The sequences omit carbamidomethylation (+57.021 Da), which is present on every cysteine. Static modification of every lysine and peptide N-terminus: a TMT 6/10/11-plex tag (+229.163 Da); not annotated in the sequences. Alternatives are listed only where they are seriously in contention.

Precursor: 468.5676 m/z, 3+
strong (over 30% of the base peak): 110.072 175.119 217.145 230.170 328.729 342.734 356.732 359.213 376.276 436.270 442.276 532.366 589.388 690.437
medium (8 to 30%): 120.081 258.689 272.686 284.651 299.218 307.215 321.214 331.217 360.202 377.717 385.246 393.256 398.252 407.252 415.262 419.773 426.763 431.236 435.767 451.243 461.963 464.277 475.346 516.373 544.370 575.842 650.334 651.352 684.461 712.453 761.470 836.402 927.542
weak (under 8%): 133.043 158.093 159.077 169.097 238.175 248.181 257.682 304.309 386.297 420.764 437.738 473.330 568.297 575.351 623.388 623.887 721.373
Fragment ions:
y1+: 175.12
y3+: 360.20
y4+: 431.24
y5+: 568.30
y5++: 284.65
b4+: 650.33
b5+: 721.37
b6+: 836.40
y1-NH3+: 158.09
H immonium: 110.07
F immonium: 120.08
intact tag: 230.17
Proposed sequence: SAFDADHAGQR (0.99)
Monoisotopic mass: 1402.6792 Da | Matched intensity: 20% | Residues the ladder does not order: S1-D4, G9-Q10

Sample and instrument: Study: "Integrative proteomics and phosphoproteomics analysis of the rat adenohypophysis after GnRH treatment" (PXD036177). The material is from Rattus norvegicus. The sample: material: adenohypophysis; multiplexed conditions: negative control and GnRH (gonadorelin) treated. The proteins had been digested by trypsin. Acquired on Q Exactive HF with HCD.